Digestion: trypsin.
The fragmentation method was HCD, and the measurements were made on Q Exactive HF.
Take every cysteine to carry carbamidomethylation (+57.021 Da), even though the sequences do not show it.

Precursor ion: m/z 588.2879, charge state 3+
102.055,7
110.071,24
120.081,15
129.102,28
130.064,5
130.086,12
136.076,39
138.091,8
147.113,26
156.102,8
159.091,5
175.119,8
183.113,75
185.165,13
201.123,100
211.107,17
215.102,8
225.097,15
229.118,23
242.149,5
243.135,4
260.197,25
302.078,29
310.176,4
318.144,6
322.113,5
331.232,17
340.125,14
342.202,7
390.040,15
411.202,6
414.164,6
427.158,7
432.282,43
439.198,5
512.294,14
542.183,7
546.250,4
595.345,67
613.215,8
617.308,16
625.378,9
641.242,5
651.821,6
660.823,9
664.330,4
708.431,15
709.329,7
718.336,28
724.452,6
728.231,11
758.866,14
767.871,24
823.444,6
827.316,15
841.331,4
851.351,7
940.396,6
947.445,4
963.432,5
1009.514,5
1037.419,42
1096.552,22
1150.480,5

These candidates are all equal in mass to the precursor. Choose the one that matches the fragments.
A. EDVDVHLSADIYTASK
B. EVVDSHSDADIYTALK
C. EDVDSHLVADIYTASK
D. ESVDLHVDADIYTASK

B - EVVDSHSDADIYTALK. Matched b and y fragment ions: 1 for A, 15 for B, 1 for C and 1 for D.

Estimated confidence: confident, 99%
Labelled peaks: {"147.113": "y1", "260.197": "y2", "331.232": "y3", "432.282": "y4", "595.345": "y5", "708.431": "y6", "823.444": "y7", "1009.514": "y9", "1096.552": "y10", "617.308": "y11 2+", "660.823": "y12 2+", "718.336": "y13 2+", "767.871": "y14 2+", "229.118": "b2", "940.396": "b9", "129.102": "y1-H2O", "130.086": "y1-NH3", "651.821": "y12-H2O 2+", "709.329": "y13-H2O 2+", "758.866": "y14-H2O 2+", "211.107": "b2-H2O", "310.176": "b3-H2O", "851.351": "b8-H2O", "1037.419": "b10-H2O", "102.055": "a1", "201.123": "a2", "215.102": "int(VD)", "225.097": "int(SH)", "322.113": "int(DSH-H2O)", "340.125": "int(DSH)", "427.158": "int(DSHS)", "110.071": "imm. H", "136.076": "imm. Y"}